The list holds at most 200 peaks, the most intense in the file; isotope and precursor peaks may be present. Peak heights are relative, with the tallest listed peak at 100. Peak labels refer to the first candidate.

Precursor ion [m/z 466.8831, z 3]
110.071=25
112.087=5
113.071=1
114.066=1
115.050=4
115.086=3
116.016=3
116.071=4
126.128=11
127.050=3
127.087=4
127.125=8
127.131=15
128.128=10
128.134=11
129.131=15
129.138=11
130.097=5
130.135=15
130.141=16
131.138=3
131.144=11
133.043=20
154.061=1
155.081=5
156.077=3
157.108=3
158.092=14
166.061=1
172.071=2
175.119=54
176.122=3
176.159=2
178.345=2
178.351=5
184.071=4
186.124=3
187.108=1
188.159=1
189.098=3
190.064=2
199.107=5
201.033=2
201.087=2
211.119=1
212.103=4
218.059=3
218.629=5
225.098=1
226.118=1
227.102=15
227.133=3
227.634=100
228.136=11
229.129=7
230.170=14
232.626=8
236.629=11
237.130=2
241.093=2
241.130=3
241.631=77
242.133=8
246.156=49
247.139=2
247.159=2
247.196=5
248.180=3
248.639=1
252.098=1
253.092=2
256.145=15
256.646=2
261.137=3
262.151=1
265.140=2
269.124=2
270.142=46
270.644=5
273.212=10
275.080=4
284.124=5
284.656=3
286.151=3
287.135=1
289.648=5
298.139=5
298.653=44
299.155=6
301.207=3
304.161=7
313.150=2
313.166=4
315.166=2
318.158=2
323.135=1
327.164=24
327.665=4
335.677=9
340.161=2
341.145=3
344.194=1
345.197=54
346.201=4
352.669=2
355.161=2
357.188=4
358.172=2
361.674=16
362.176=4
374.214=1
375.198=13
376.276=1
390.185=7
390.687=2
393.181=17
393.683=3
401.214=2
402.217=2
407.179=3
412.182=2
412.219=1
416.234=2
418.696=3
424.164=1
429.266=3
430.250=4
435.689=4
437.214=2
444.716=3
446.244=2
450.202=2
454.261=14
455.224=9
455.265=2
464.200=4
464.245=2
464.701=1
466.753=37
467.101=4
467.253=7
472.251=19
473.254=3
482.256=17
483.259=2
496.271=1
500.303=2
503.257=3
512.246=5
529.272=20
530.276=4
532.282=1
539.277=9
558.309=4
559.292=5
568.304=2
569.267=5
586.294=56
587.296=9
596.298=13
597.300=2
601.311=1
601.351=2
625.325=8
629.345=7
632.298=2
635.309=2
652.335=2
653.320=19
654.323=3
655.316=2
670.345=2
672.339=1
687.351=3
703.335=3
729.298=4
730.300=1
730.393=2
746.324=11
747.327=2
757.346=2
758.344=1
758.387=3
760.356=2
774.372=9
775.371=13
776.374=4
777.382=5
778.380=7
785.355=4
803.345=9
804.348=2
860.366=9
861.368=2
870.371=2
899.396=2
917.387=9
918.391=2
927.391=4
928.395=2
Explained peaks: 110.071 = imm(H), 112.087 = imm(R-NH3), 115.050 = int(GG), 126.128 = tag reporter, 127.087 = int(GP-CO), 127.125 = tag reporter, 127.131 = tag reporter, 128.128 = tag reporter, 128.134 = tag reporter, 129.131 = tag reporter, 129.138 = tag reporter, 130.135 = tag reporter, 130.141 = tag reporter, 131.138 = tag reporter, 131.144 = tag reporter, 133.043 = imm(C(cam)), 155.081 = int(GP), 157.108 = y1-H2O, 158.092 = y1-NH3, 172.071 = int(GGG), 175.119 = y1, 176.122 = y1 M+1, 190.064 = int(GC[+57.0215]-CO), 199.107 = int(PE-CO), 201.087 = int(EA), 212.103 = int(GGP), 218.059 = int(GC[+57.0215]), 227.102 = int(PE), 229.129 = y2-NH3, 230.170 = tag ion, 232.626 = b2-H2O 2+, 236.629 = y4 2+, 237.130 = y4 2+ M+1, 241.631 = b2 2+, 242.133 = b2 2+ M+1, 246.156 = y2, 247.159 = y2 M+1, 261.137 = b3-H2O 2+, 265.140 = y5 2+, 270.142 = b3 2+, 270.644 = b3 2+ M+1, 275.080 = int(GGC[+57.0215]), 284.124 = int(GPE), 289.648 = b4-H2O 2+, 298.139 = int(PEA), 298.653 = b4 2+, 299.155 = b4 2+ M+1, 318.158 = b5-H2O 2+, 327.164 = b5 2+, 327.665 = b5 2+ M+1, 341.145 = int(GGPE), 345.197 = b1, 346.201 = b1 M+1, 355.161 = int(GPEA), 357.188 = y3-H2O, 358.172 = y3-NH3, 375.198 = y3, 407.179 = b6 2+, 435.689 = b7 2+, 454.261 = a2, 455.224 = y4-NH3, 455.265 = a2 M+1, 464.200 = b8 2+, 464.245 = b2-H2O, 464.701 = b8 2+ M+1, 472.251 = y4, 473.254 = y4 M+1, 482.256 = b2, 483.259 = b2 M+1, 512.246 = y5-NH3, 529.272 = y5, 530.276 = y5 M+1, 539.277 = b3, 568.304 = a4, 569.267 = y6-NH3, 586.294 = y6, 587.296 = y6 M+1, 596.298 = b4, 597.300 = b4 M+1, 625.325 = a5, 635.309 = b5-H2O, 653.320 = b5, 654.323 = b5 M+1, 729.298 = y7-NH3, 730.300 = y7-NH3 M+1, 746.324 = y7, 747.327 = y7 M+1, 803.345 = y8, 804.348 = y8 M+1, 860.366 = y9, 861.368 = y9 M+1, 870.371 = b7, 899.396 = a8, 917.387 = y10, 918.391 = y10 M+1, 927.391 = b8, 928.395 = b8 M+1
Putative peptide: [+229.1629]-DHGGGC[+57.0215]GGPEAR, 0.99
Explained intensity: 67%
Bonds covered: 11 of 11
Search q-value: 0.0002
Measured neutral mass: 1397.627 Da
Residues whose order the peaks leave open: none

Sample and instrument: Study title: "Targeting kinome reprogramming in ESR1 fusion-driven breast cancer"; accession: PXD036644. The study's record names Homo sapiens and Mus musculus. Cryo-pulverized tumors lysed in 8M urea, LysC/trypsin digested, TMT11 labelled, high-pH RP fractionated (96 to 25 fractions); Fe-NTA phosphopeptide enrichment; Easy-nLC 1200 with Orbitrap Fusion Lumos, HCD. The sample: material: patient-derived xenograft tumor; clinical group: ER-positive breast cancer; fraction: 04. Proteins were cut into peptides with trypsin. Note that fragmentation was by HCD.